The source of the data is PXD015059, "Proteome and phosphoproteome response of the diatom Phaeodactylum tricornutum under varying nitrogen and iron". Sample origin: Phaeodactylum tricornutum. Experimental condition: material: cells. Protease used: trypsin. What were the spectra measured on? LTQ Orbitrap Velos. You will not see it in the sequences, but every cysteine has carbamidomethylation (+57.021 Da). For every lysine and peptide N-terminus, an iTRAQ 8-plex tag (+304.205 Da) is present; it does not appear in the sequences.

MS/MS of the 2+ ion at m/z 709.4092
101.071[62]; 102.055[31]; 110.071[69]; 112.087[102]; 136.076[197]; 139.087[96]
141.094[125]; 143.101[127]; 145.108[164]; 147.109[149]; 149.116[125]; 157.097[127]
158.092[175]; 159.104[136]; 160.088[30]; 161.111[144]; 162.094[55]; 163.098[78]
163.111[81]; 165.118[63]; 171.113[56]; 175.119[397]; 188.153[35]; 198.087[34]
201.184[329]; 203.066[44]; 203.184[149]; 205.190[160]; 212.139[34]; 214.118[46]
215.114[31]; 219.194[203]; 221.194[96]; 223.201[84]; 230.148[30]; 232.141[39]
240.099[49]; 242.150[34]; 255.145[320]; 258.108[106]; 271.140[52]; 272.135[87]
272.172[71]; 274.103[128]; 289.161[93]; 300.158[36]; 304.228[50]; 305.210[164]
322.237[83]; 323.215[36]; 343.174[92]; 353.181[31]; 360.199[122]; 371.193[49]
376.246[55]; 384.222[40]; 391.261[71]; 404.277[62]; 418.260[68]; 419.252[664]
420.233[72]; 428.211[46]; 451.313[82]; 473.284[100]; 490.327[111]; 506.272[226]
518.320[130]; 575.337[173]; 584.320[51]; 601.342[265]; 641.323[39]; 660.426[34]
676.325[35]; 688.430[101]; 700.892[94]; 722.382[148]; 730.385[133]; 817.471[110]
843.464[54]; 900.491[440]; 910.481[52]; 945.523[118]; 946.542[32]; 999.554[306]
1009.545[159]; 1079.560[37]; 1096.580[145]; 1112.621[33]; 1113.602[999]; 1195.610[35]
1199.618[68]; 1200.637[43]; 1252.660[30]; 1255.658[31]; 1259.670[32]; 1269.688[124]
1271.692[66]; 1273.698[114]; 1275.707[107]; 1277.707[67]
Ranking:
* NVGLEQIAGGR, 99%
Theoretical neutral mass: 1416.7992 Da; Precursor mass error: +3.3 ppm; Share of listed intensity explained: 40%; Cleavages seen: 10 of 10; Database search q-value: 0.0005; Protein: Uncharacterized protein (PTTT1_LOCUS47688, A0A8J9TLV2)
What each peak is: 419.252 [b_1]; 900.491 [y_9]; 175.119 [y_1]; 999.554 [y_10]; 601.342 [y_6]; 158.092 [y_1-17]; 575.337 [b_3]; 305.210 [tag ion]; 730.385 [y_7]; 518.320 [b_2]; 360.199 [y_4]; 945.523 [b_6]; 490.327 [a_2]; 817.471 [b_5]; 112.087 [R-17 immonium]; 688.430 [b_4]; 473.284 [y_5]; 700.892 [p-17^2]; 289.161 [y_3]; 343.174 [y_4-17]; 272.135 [y_3-17]; 391.261 [a_1]; 101.071 [Q immonium]; 843.464 [y_8]; 584.320 [y_6-17]; 371.193 [int LEQ]; 428.211 [int GLEQ]; 232.141 [y_2]; 300.158 [int GLE]; 242.150 [int IAG]; 1112.621 [b_8-17]; 353.181 [int LEQ-18]; 215.114 [y_2-17]; 102.055 [E immonium]